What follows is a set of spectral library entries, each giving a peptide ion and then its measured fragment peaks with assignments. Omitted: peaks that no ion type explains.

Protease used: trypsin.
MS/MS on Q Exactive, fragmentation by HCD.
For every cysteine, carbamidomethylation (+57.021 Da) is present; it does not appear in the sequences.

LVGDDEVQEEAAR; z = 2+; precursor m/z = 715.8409
175.119 [5] = y1
185.165 [49] = a2
213.160 [14] = b2
245.077 [3] = DE internal
246.157 [4] = y2
270.181 [2] = b3
288.083 [2] = GDD internal
317.194 [7] = y3
344.144 [1] = DEV internal
385.207 [1] = b4
387.153 [4] = QEE internal
417.126 [2] = GDDE internal
446.236 [10] = y4
482.227 [3] = b5-H2O
575.279 [15] = y5
611.271 [1] = b6-H2O
629.274 [1] = b6
659.304 [3] = y12++
685.328 [4] = y6-H2O
686.313 [5] = y6-NH3
703.338 [29] = y6
802.407 [26] = y7
913.443 [1] = y8-H2O
931.448 [18] = y8
1046.475 [17] = y9
1161.504 [8] = y10
1200.516 [4] = y11-H2O
1218.526 [100] = y11
1317.602 [3] = y12
Confidence in the match: very high, 99%

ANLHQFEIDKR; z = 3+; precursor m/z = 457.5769
120.081 [31] = immonium F
158.093 [9] = a2
175.119 [50] = y1
186.088 [25] = b2
303.213 [100] = y2
418.240 [14] = y3
451.904 [7] = parent-NH3+++
531.329 [11] = y4
536.780 [32] = y8++
660.366 [9] = y5
807.432 [24] = y6
840.405 [11] = b7
935.495 [25] = y7
Confidence in the match: very high, 99%

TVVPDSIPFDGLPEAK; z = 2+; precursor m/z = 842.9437
129.102 [2] = y1-H2O
130.086 [3] = y1-NH3
147.113 [7] = y1
173.129 [33] = a2
201.124 [55] = b2
213.087 [5] = PD internal
218.149 [3] = y2
282.111 [13] = PDS-H2O internal
300.120 [20] = PDS internal
413.205 [6] = PDSI internal
444.246 [28] = y4
614.357 [14] = y6
693.352 [12] = y13++
729.385 [4] = y7
973.501 [100] = y9
1385.690 [35] = y13
Confidence in the match: very high, 99%

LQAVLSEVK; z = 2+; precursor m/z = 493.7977
129.102 [17] = y1-H2O
130.087 [5] = y1-NH3
147.113 [23] = y1
225.124 [20] = b2-NH3
242.150 [34] = b2
246.183 [8] = y2
313.188 [18] = b3
428.250 [5] = y8-H2O++
462.257 [16] = y4
575.341 [25] = y5
745.454 [86] = y7
856.473 [24] = y8-NH3
873.506 [100] = y8
Confidence in the match: very high, 99%